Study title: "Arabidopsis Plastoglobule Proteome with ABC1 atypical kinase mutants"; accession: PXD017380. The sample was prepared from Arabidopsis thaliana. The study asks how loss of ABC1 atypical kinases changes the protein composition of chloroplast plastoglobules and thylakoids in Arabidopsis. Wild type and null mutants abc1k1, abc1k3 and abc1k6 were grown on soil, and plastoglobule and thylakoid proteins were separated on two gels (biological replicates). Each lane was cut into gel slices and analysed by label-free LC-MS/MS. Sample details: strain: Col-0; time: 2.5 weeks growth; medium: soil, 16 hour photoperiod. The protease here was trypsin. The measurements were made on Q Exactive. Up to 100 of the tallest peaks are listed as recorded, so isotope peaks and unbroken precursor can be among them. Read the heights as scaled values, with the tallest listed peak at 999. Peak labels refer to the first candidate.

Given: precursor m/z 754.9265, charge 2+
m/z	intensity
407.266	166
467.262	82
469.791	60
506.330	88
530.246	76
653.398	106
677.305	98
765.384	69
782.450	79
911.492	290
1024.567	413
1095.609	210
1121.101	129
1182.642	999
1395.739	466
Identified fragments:
y3	407.266
b6-H2O	467.262
y4	506.330
y5	653.398
y6	782.450
y7	911.492
y8	1024.567
y9	1095.609
y10	1182.642
y13	1395.739
Call: IGGVSAIEEFVFLK, 0.99
Modifications: none
Chemical formula: C72H113N15O20
Theoretical neutral mass: 1507.8286 Da
Mass error: +6.5 ppm
Share of listed intensity explained: 87%
Cleavages seen: 9 of 13
Source protein: D-3-phosphoglycerate dehydrogenase 2, chloroplastic (PGDH2, O04130)
Position in protein: 610-623
Taxon: Arabidopsis thaliana
Neutral mass: 1507.838 Da